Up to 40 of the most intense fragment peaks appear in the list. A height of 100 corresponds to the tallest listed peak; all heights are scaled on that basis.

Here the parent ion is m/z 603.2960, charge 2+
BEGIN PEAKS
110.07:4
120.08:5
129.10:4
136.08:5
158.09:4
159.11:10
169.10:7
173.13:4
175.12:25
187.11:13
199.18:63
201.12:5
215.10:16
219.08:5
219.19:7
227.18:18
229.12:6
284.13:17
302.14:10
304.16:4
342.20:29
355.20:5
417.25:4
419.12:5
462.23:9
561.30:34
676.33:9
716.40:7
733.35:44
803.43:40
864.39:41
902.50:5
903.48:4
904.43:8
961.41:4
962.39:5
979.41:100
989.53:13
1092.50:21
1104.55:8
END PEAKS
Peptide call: ILDMGDVSAER
Match probability: 99%
Intensity explained: 80%
Order not fixed by the main ion series: S8-A9
Marked peaks:
BEGIN PEAKS
110.07:4 (unknown)
120.08:5 (unknown)
129.10:4 (unknown)
136.08:5 (unknown)
158.09:4 (y1-NH3)
159.11:10 (int(VS-CO))
169.10:7 (int(VS-H2O))
173.13:4 (unknown)
175.12:25 (y1)
187.11:13 (int(VS))
199.18:63 (a2)
201.12:5 (int(LD-CO))
215.10:16 (int(DV))
219.08:5 (unknown)
219.19:7 (unknown)
227.18:18 (b2)
229.12:6 (int(LD))
284.13:17 (int(DVS-H2O))
302.14:10 (int(DVS))
304.16:4 (y2)
342.20:29 (b3)
355.20:5 (unknown)
417.25:4 (unknown)
419.12:5 (int(DMGD))
462.23:9 (y4)
561.30:34 (y5)
676.33:9 (y6)
716.40:7 (unknown)
733.35:44 (y7)
803.43:40 (unknown)
864.39:41 (y8)
902.50:5 (unknown)
903.48:4 (unknown)
904.43:8 (unknown)
961.41:4 (y9-H2O)
962.39:5 (y9-NH3)
979.41:100 (y9)
989.53:13 (unknown)
1092.50:21 (y10)
1104.55:8 (unknown)
END PEAKS

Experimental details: Digestion enzyme: trypsin. MS used: Q Exactive.